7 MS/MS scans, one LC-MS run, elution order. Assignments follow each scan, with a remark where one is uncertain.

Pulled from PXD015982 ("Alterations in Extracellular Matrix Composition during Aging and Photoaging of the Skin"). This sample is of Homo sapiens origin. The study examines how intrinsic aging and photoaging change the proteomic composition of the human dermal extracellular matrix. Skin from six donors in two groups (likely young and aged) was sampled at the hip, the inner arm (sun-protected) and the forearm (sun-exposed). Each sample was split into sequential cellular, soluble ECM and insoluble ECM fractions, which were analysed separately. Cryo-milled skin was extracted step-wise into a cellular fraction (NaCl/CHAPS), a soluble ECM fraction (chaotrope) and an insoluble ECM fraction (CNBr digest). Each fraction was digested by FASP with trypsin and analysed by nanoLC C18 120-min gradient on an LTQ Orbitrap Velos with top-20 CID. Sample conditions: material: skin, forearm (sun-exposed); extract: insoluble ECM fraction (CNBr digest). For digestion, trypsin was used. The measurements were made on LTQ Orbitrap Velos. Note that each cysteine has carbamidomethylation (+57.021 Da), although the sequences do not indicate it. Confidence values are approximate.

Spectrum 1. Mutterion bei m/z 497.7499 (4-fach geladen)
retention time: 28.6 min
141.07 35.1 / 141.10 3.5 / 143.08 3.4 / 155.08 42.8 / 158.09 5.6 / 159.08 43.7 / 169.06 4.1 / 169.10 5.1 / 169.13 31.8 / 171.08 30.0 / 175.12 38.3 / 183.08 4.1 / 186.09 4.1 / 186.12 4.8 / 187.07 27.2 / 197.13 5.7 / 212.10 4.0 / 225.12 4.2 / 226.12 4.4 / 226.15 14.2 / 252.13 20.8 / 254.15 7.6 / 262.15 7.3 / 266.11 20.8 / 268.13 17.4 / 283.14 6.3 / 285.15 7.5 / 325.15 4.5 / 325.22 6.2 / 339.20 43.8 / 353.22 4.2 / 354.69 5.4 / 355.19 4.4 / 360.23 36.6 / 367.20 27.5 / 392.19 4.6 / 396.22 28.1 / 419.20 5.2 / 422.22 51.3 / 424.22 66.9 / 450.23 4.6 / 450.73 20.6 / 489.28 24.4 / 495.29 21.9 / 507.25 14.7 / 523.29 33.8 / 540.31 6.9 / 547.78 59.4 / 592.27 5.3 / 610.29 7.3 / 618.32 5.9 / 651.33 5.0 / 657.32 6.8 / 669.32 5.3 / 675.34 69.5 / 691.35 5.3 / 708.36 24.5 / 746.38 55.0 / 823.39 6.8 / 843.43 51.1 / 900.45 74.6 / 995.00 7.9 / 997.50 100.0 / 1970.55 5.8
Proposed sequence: GEP(+15.99)GPVGVQGPPGPAGEEGKR (confidence 0.50) / GEPGP(+15.99)VGVQGPPGPAGEEGKR (confidence 0.25) / anything else (confidence 0.25)
The peaks do not settle the modification site.
What each peak is for the first candidate:
175.12 → y1
360.23 → y3
489.28 → y4
618.32 → y5
675.34 → y6
746.38 → y7
843.43 → y8
422.22 → y8++
900.45 → y9
450.73 → y9++
997.50 → y10
547.78 → y11++
187.07 → b2
610.29 → b7
158.09 → y1-NH3
657.32 → y6-H2O
169.06 → b2-H2O
592.27 → b7-H2O
159.08 → a2
141.10 → PA-CO internal
143.08 → P(+15.99)G-CO internal
155.08 → GP internal
169.10 → PA internal
169.13 → PV-CO internal
171.08 → P(+15.99)G internal
186.09 → QG internal
186.12 → GK internal
197.13 → PV internal
226.12 → GPA internal
252.13 → GPP internal
254.15 → GPV internal
268.13 → P(+15.99)GP internal
283.14 → QGP internal
285.15 → GVQ internal
353.22 → PVGV internal
367.20 → P(+15.99)GPV internal
424.22 → P(+15.99)GPVG internal
523.29 → P(+15.99)GPVGV internal

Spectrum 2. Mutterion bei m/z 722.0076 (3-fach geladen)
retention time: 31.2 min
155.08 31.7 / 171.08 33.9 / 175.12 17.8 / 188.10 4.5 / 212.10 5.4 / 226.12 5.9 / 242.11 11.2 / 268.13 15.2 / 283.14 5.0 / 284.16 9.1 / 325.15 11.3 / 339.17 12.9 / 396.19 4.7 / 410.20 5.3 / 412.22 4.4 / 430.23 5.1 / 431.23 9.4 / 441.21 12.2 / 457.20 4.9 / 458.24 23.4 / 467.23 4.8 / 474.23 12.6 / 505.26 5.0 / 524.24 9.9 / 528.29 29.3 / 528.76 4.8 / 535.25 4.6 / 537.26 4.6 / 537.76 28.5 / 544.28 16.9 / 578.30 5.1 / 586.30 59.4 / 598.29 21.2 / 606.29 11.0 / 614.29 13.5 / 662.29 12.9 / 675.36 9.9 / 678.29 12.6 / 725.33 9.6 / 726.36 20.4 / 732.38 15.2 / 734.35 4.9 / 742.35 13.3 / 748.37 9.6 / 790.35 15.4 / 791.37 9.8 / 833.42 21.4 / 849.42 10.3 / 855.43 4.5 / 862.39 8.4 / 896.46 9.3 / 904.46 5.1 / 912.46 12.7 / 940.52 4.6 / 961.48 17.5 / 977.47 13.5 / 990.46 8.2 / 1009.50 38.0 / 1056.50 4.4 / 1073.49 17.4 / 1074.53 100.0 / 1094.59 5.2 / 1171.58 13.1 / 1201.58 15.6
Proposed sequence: GAAGPP(+15.99)GPP(+15.99)GAAGTP(+15.99)GLQGMP(+15.99)GER (confidence 0.30) / anything else (confidence 0.70)
What each peak is:
175.12 → y1
474.23 → y4
662.29 → y6
790.35 → y7
1073.49 → y10
537.26 → y10++
467.23 → b6
524.24 → b7
734.35 → b9
791.37 → b10
862.39 → b11
990.46 → b13
457.20 → y4-NH3

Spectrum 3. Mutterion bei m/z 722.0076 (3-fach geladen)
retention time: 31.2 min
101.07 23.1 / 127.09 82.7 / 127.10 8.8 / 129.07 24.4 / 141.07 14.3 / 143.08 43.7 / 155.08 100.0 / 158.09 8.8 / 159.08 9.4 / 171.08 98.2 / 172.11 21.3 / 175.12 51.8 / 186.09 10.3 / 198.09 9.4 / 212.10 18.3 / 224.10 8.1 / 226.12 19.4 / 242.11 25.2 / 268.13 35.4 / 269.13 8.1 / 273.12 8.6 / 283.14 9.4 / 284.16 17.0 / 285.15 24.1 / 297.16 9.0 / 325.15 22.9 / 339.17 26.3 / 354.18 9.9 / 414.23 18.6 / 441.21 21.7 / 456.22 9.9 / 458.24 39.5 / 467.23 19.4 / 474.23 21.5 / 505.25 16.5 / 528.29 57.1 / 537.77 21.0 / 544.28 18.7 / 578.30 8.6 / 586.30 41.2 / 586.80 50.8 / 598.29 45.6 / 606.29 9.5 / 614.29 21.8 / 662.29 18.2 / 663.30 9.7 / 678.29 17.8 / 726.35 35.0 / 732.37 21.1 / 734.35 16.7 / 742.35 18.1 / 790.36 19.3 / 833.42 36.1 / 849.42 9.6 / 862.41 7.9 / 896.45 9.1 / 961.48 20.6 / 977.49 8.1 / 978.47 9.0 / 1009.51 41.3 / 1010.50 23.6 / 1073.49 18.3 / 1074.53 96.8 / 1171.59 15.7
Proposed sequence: GAAGPP(+15.99)GPP(+15.99)GAAGTP(+15.99)GLQGM(+15.99)PGER (confidence 0.20) / GAAGPP(+15.99)GPP(+15.99)GAAGTP(+15.99)GLQGMP(+15.99)GER (confidence 0.05) / anything else (confidence 0.75)
The peaks do not settle the modification site.
What each peak is for the first candidate:
175.12 → y1
458.24 → y4
662.29 → y6
790.36 → y7
129.07 → b2
354.18 → b5
467.23 → b6
734.35 → b9
862.41 → b11
158.09 → y1-NH3
441.21 → y4-NH3
598.29 → y6-CH4SO
726.35 → y7-CH4SO
896.45 → y9-CH4SO
1009.51 → y10-CH4SO
101.07 → a2
172.11 → a3

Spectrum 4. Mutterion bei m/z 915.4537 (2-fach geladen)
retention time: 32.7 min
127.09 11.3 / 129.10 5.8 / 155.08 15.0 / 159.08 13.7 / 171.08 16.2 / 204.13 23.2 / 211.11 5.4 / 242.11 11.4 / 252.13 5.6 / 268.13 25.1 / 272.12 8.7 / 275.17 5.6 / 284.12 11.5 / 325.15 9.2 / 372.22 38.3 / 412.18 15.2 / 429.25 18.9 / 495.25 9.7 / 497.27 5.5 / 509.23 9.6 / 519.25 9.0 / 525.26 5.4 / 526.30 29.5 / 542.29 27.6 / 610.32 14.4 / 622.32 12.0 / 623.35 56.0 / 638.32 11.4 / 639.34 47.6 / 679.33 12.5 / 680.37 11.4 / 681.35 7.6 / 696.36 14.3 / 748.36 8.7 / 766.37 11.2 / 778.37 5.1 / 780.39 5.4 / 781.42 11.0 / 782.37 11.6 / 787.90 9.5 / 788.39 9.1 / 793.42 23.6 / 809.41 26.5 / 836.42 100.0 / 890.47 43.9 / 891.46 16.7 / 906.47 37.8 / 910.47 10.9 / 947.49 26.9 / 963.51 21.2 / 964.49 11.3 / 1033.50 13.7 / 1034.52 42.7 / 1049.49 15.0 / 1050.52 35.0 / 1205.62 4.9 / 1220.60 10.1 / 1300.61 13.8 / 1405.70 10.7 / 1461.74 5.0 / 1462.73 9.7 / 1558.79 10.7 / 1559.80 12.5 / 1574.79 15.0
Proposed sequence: TGPP(+15.99)GPSGISGPP(+15.99)GPP(+15.99)GPAGK (confidence 0.50) / TGPP(+15.99)GPSGISGP(+15.99)P(+15.99)GPPGPAGK (confidence 0.10) / anything else (confidence 0.40)
The peaks do not settle the modification site.
What each peak is for the first candidate:
204.13 → y2
275.17 → y3
372.22 → y4
429.25 → y5
542.29 → y6
639.34 → y7
696.36 → y8
809.41 → y9
906.47 → y10
963.51 → y11
1050.52 → y12
1461.74 → y17
1574.79 → y18
787.90 → y18++
836.42 → y19++
159.08 → b2
780.39 → b9
129.10 → y1-H2O
525.26 → y6-NH3
622.32 → y7-NH3
679.33 → y8-NH3
1033.50 → y12-NH3
127.09 → GP-CO internal
155.08 → GP internal
171.08 → P(+15.99)G internal
211.11 → PP(+15.99) internal
242.11 → GPS internal
268.13 → GPP(+15.99) internal
325.15 → GPP(+15.99)G internal
412.18 → P(+15.99)GPSG internal

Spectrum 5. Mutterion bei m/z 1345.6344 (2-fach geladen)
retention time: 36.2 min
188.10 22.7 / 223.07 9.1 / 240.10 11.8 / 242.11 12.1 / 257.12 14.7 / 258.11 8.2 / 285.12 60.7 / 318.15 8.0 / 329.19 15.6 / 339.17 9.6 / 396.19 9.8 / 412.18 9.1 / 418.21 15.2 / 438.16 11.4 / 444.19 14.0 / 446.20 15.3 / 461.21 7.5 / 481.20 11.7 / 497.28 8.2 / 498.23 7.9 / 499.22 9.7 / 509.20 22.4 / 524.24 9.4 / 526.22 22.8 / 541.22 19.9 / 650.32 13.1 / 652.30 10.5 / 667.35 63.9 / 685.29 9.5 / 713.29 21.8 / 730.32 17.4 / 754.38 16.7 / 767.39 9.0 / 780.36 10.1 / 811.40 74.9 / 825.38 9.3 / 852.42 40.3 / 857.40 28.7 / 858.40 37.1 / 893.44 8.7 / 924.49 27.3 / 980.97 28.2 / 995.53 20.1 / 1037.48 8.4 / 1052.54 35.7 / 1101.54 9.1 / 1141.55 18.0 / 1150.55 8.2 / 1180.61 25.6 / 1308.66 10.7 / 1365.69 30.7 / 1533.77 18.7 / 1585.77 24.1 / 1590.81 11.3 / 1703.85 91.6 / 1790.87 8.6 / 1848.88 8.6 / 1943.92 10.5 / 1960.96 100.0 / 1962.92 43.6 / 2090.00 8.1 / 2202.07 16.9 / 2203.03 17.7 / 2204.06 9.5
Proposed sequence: GFP(+15.99)GNP(+15.99)GAP(+15.99)GSP(+15.99)GPAGQQGAIGSP(+15.99)GPAGPR (confidence 0.70) / anything else (confidence 0.30)
What each peak is:
329.19 → y3
497.28 → y5
667.35 → y7
754.38 → y8
811.40 → y9
924.49 → y10
995.53 → y11
1052.54 → y12
1180.61 → y13
1308.66 → y14
1365.69 → y15
1533.77 → y17
767.39 → y17++
1590.81 → y18
1703.85 → y19
852.42 → y19++
1790.87 → y20
1960.96 → y22
980.97 → y22++
2202.07 → y25
1101.54 → y25++
318.15 → b3
730.32 → b8
650.32 → y7-NH3
1943.92 → y22-NH3
713.29 → b8-NH3
240.10 → P(+15.99)GS-H2O internal
242.11 → P(+15.99)GA internal
257.12 → QQ internal
258.11 → P(+15.99)GS internal
285.12 → P(+15.99)GN internal
339.17 → P(+15.99)GPA internal
396.19 → P(+15.99)GPAG internal
412.18 → P(+15.99)GAP(+15.99)G internal
499.22 → P(+15.99)GAP(+15.99)GS internal
524.24 → P(+15.99)GPAGQ internal
526.22 → P(+15.99)GNP(+15.99)GA internal

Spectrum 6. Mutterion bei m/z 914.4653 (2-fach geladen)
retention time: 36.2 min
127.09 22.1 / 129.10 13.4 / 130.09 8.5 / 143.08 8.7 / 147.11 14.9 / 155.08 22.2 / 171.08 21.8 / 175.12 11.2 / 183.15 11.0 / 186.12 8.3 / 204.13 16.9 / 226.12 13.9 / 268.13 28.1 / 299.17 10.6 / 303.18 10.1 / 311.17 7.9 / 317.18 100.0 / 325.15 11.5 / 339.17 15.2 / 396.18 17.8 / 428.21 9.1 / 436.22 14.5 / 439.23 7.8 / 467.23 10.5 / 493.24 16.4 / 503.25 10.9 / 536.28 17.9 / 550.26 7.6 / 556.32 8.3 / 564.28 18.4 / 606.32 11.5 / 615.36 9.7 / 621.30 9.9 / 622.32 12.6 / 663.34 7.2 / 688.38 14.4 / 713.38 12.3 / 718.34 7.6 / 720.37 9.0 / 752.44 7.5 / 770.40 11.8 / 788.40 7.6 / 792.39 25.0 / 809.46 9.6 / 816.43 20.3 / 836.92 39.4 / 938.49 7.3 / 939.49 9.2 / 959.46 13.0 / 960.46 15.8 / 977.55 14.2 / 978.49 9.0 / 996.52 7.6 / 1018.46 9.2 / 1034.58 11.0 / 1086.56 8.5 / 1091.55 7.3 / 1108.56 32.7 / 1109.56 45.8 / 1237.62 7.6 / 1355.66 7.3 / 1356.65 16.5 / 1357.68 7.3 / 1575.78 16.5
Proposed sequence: VGPP(+15.99)GPAGAP(+15.99)GPAGPLGEP(+15.99)GK (confidence 0.35) / anything else (confidence 0.65)
What each peak is:
147.11 → y1
204.13 → y2
317.18 → y3
503.25 → y5
713.38 → y7
770.40 → y8
938.49 → y10
1108.56 → y12
720.37 → b9
130.09 → y1-NH3
186.12 → y2-H2O
299.17 → y3-H2O
428.21 → y4-H2O
978.49 → y11-NH3
129.10 → a2
226.12 → GPA internal
268.13 → GPP(+15.99) internal
325.15 → GPP(+15.99)G internal
339.17 → P(+15.99)GPA internal
436.22 → PP(+15.99)GPA internal
467.23 → P(+15.99)GPAGA internal
493.24 → PP(+15.99)GPAG internal

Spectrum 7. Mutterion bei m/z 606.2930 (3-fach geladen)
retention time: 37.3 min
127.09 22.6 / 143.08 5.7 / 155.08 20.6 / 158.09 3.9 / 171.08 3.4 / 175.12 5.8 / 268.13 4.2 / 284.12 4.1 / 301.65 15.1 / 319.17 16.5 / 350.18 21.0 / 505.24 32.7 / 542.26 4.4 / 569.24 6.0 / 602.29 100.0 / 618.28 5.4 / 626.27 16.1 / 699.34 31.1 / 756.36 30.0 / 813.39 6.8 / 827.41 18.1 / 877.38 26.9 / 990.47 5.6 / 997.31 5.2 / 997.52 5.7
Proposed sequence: GPP(+15.99)GPM(+15.99)GPPGLAGPPGESGR (confidence 0.30) / GPP(+15.99)GPMGPP(+15.99)GLAGPPGESGR (confidence 0.20) / GPP(+15.99)GP(+15.99)MGPPGLAGPPGESGR (confidence 0.15) / anything else (confidence 0.35)
The peaks do not settle the modification site.
What each peak is for the first candidate:
175.12 → y1
319.17 → y3
505.24 → y5
602.29 → y6
301.65 → y6++
699.34 → y7
350.18 → y7++
756.36 → y8
827.41 → y9
155.08 → b2
268.13 → b3
569.24 → b6
626.27 → b7
877.38 → b10
990.47 → b11
158.09 → y1-NH3
813.39 → b10-CH4SO
127.09 → a2
143.08 → P(+15.99)G-CO internal
171.08 → P(+15.99)G internal
284.12 → PGE internal